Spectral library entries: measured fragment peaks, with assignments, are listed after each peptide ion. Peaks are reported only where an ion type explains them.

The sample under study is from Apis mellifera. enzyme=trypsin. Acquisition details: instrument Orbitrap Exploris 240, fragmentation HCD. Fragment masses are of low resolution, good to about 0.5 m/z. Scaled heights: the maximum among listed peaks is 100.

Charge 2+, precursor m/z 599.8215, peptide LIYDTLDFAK
120.21 34 F immonium
129.21 8 y1-H2O+
136.17 33 Y immonium
147.24 13 y1+
199.21 100 a2+
218.25 10 y2+
227.23 20 b2+
365.28 21 y3+
477.25 4 a4+
480.30 17 y4+
481.26 3 y4+ isotope
593.36 7 y5+
694.44 14 y6+
695.41 5 y6+ isotope
809.46 15 y7+
810.44 4 y7+ isotope
972.58 28 y8+
973.50 15 y8+ isotope
1085.66 3 y9+
Confidence: 99%

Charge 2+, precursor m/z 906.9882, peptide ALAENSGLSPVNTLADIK
147.14 28 y1+
157.19 75 a2+
185.19 100 b2+
256.27 47 b3+
260.24 38 y2+
375.27 28 y3+
385.19 22 b4+
428.27 17 y4-H2O+
446.23 38 y4+
499.29 20 b5+
559.36 28 y5+
660.52 16 y6+
774.45 27 y7+
970.63 95 y9+
971.52 47 y9+ isotope
1057.70 62 y10+
1058.64 45 y10+ isotope
1170.79 16 y11+
1227.79 34 y12+
1228.76 23 y12+ isotope
Confidence: 99%